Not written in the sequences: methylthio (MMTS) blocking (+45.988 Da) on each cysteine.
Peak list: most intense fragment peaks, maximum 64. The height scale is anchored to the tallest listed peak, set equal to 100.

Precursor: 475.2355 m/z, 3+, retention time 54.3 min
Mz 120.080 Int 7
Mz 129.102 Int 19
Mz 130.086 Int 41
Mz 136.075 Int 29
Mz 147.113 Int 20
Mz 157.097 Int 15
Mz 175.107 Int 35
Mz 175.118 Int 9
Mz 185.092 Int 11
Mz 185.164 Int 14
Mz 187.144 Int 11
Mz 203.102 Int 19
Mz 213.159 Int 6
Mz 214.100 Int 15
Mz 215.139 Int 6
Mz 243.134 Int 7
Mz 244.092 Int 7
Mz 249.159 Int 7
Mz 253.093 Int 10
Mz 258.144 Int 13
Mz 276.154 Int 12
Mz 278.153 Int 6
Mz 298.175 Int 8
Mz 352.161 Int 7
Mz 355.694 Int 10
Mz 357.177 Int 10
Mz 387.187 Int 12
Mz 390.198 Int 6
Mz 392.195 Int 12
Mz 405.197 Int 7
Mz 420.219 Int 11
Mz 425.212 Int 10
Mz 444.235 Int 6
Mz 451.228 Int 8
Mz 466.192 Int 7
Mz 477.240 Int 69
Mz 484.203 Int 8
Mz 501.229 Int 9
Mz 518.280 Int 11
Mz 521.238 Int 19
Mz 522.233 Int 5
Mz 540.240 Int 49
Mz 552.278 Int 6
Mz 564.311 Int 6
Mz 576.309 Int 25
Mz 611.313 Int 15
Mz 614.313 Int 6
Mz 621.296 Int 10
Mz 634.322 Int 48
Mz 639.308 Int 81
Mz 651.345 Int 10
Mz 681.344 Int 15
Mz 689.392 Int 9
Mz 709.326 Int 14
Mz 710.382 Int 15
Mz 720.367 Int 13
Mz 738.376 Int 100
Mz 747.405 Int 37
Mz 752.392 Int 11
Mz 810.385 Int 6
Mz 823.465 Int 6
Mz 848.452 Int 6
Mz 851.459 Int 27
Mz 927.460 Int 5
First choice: KEDQLEYLEEK
ID confidence: confident
Elemental formula: C62H98N14O24; Monoisotopic mass: 1422.6878 Da; Precursor error: -2.2 ppm; Matched intensity: 22%; Bond coverage: 8 of 10; Observed mass: 1422.685 Da; Peptide ends: one end was not made by the enzyme
What each peak is:
* 147.113 = y1 +K
* 276.154 = y2 +E
* 405.197 = y3 +E
* 203.102 = y3++
* 518.280 = y4 +L
* 681.344 = y5 +Y
* 810.385 = y6 +E
* 258.144 = b2 +KE
* 501.229 = b4 +DQ
* 614.313 = b5 +L
* 129.102 = y1-H2O
* 130.086 = y1-NH3
* 387.187 = y3-H2O
* 484.203 = b4-NH3
* 357.177 = internal-DQL
* 136.075 = Imm-Y

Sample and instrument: The sample was prepared from Marchantia polymorpha. Digestion: trypsin. Instrument used: Orbitrap Exploris 480. Fragmentation used: HCD.